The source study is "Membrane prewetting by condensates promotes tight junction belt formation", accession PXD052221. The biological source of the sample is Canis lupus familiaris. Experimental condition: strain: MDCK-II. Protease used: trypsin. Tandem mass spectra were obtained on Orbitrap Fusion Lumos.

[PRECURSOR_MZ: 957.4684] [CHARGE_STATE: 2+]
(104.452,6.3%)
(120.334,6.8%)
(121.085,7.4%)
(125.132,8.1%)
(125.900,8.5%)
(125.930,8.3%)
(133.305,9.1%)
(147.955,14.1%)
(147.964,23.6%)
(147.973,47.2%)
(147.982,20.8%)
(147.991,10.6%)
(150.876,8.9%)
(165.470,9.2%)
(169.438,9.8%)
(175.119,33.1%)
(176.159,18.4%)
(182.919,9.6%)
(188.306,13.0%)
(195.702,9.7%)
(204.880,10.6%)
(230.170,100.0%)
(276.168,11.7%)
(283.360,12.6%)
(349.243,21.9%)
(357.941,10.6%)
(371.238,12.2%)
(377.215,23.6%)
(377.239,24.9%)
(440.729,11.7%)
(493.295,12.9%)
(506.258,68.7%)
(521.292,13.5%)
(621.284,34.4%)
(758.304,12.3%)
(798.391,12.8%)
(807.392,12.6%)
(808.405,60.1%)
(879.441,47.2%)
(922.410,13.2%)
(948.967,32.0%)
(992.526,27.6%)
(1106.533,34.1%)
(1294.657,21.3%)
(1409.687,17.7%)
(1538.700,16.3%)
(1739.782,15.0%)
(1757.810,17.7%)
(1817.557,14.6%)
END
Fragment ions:
175.119 → y1
276.168 → y2
377.215 → y3
506.258 → y4
621.284 → y5
922.410 → y8
1106.533 → y10
377.239 → b1
521.292 → b3
808.405 → b6
879.441 → b7
992.526 → b8
349.243 → a1
493.295 → a3
230.170 → tag ion
Rank 1: [TMT6plex]-FGSTADALVSDDETTR (near certain, 99%)
Chemical formula: C77[13C]4H129N20[15N]O32; Monoisotopic mass: 1912.9217 Da; Mass error: +0.3 ppm; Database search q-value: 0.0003